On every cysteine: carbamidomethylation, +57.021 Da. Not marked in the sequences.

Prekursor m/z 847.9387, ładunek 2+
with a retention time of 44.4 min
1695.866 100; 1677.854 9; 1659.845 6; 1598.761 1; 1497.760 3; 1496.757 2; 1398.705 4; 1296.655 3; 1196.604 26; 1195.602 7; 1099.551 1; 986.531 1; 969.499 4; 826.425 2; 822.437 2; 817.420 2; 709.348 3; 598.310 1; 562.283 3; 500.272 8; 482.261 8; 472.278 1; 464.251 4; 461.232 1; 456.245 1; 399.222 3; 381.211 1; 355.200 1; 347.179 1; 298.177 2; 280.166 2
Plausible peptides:
1) PTVTTPEFLFTNAEK: 99%
Precursor error: +3.9 ppm
Bonds covered: 9 of 14
Source protein: RagB/SusD domain protein (Fjoh_0404, A5FMX2)
Location: 32-46
Measured neutral mass: 1693.863 Da
Specificity: one end was not made by the enzyme
Matched peaks: 500.272 [b5+]; 482.261 [b5-H2O+]; 1195.602 [y10+]; 969.499 [y8+]; 709.348 [y6+]; 1296.655 [y11+]; 399.222 [b4+]; 1497.760 [y13+ iso1]; 562.283 [y5+]; 280.166 [b3-H2O+]; 298.177 [b3+]; 822.437 [y7+]; 1496.757 [y13+]; 986.531 [b9+]; 472.278 [a5+]; 381.211 [b4-H2O+]; 598.310 [y10++]; 461.232 [y4+]

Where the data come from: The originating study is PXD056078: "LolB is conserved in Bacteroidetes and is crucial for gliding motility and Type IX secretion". This sample is of Flavobacterium johnsoniae origin. Protein cleavage by trypsin. Spectrometer: timsTOF Pro.